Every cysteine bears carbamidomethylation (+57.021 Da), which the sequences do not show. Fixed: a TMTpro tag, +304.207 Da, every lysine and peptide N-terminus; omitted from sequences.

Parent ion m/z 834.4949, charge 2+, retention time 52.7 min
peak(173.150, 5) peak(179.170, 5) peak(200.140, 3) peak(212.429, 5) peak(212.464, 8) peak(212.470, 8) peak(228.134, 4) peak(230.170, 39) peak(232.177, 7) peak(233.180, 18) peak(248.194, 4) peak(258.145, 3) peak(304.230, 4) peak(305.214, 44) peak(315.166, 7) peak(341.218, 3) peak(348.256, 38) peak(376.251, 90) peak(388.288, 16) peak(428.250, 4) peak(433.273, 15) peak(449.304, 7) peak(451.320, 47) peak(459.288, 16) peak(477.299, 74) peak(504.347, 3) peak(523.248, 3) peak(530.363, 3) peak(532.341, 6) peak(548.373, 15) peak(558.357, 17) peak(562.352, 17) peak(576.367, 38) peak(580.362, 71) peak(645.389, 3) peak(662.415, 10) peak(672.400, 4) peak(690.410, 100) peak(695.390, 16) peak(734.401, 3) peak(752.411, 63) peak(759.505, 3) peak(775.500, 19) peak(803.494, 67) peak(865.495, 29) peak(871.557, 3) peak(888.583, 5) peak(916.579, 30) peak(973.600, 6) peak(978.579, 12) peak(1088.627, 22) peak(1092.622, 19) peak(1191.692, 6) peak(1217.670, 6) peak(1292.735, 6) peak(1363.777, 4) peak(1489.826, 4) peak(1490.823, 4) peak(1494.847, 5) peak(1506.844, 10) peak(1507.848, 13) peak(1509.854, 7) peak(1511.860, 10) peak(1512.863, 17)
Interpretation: ATVNLLGDEK - near certain
Modified residues: only the fixed ones; Mass error: +0.1 ppm; Matched intensity: 80%; Backbone bonds with an ion: 9 of 9; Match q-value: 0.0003; Order taken from the database: none
Fragment ions:
- y1, 451.320
- y2, 580.362
- y3, 695.390
- y4, 752.411
- y5, 865.495
- y6, 978.579
- y7, 1092.622
- y8, 1191.692
- y9, 1292.735
- b1, 376.251
- b2, 477.299
- b3, 576.367
- b4, 690.410
- b5, 803.494
- b6, 916.579
- b7, 973.600
- b8, 1088.627
- b9, 1217.670
- y2-H2O, 562.352
- y4-H2O, 734.401
- b2-H2O, 459.288
- b3-H2O, 558.357
- b4-H2O, 672.400
- a1, 348.256
- a2, 449.304
- a3, 548.373
- a4, 662.415
- a5, 775.500
- a6, 888.583
- internal NL-CO, 200.140
- internal NL, 228.134
- internal TVN, 315.166
- internal NLL, 341.218
- internal TVNL, 428.250
- tag ion, 305.214

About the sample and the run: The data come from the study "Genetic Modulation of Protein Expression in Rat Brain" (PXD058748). Species of origin: Rattus norvegicus. Recorded for this sample: material: whole brain. The sample was digested using trypsin. For these measurements the instrument was Orbitrap Fusion and fragmentation was done by HCD.